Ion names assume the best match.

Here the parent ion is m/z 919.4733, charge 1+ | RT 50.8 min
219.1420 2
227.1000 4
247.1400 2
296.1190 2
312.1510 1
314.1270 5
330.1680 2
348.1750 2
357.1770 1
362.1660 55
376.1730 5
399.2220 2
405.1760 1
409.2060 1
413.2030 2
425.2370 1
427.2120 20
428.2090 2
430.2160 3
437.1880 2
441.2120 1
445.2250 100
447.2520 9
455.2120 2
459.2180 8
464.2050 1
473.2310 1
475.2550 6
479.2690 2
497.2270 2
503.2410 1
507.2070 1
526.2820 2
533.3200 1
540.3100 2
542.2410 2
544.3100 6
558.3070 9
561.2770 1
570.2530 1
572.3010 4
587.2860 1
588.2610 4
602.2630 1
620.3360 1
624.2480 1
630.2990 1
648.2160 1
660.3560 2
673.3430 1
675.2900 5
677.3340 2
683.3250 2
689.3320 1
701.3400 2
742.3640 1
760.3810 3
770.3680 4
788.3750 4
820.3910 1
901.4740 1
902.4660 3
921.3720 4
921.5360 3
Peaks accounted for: 219.1420 -> a2 | 227.1000 -> int(PE) | 247.1400 -> b2 | 296.1190 -> int(PES-H2O) | 314.1270 -> int(PES) | 330.1680 -> y3-H2O | 348.1750 -> y3 | 362.1660 -> b3 | 427.2120 -> y4-H2O | 428.2090 -> y4-H2O isotope | 445.2250 -> y4 | 447.2520 -> a4 | 455.2120 -> int(DLPE) | 473.2310 -> int(FDLP) | 475.2550 -> b4 | 540.3100 -> y5-H2O | 544.3100 -> a5 | 558.3070 -> y5 | 572.3010 -> b5 | 673.3430 -> y6 | 683.3250 -> b6-H2O | 701.3400 -> b6 | 760.3810 -> a7 | 770.3680 -> b7-H2O | 788.3750 -> b7 | 820.3910 -> y7 | 901.4740 -> parent-H2O | 902.4660 -> parent-NH3
Suggested sequence: VFDLPESL
Posterior probability: 0.99
Elemental formula: C43H66N8O14
Calculated monoisotopic mass: 918.4698 Da
Precursor mass error: -4.2 ppm
Backbone bonds with an ion: 7 of 7
Neutral mass: 918.466 Da
Residues the ladder does not order: none

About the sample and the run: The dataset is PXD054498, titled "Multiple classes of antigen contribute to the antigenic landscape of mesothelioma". Species of origin: Homo sapiens. Experimental condition: material: pleural effusion cells; clinical group: epithelioid malignant pleural mesothelioma; extract: HLA class I peptides (W6/32 immunoprecipitation). No protease digestion was performed before the peptides were measured. The mass spectrometer used for acquisition was Bruker Daltonics timsTOF series.